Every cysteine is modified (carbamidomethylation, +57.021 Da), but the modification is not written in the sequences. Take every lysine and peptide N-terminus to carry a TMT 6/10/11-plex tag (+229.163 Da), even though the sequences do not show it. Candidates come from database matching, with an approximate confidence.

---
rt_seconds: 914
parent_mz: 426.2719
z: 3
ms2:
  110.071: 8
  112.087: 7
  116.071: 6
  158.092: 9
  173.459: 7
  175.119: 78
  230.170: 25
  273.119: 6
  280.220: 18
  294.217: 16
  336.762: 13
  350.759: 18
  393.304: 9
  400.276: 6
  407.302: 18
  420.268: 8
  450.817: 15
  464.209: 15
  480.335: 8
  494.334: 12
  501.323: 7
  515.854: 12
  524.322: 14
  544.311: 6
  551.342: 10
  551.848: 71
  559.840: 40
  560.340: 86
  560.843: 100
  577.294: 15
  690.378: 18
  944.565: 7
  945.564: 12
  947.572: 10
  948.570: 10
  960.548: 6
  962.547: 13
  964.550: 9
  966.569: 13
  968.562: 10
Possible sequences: {"KLLSSDR": "50%", "KIISSDR": "50%"}
Mass alone cannot separate the I and L versions.
Observed mass: 1275.794 Da
Labelled peaks (best match): 175.119 -> y1; 464.209 -> y4; 577.294 -> y5; 690.378 -> y6; 294.217 -> b1²⁺; 350.759 -> b2²⁺; 407.302 -> b3²⁺; 450.817 -> b4²⁺; 494.334 -> b5²⁺; 551.848 -> b6²⁺; 158.092 -> y1-NH3; 273.119 -> y2-NH3; 420.268 -> parent-H2O³⁺; 112.087 -> immonium R-NH3; 230.170 -> cleaved tag

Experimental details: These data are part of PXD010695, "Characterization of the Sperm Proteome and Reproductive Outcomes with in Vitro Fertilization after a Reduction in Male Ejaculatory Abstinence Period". Sample: Homo sapiens. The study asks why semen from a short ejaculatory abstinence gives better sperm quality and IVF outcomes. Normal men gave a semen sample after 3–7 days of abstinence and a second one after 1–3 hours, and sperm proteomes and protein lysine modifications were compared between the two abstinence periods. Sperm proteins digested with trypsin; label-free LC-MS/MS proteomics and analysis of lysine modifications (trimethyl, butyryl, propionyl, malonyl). Protease for the digest: trypsin. These are HCD spectra acquired on Orbitrap Fusion.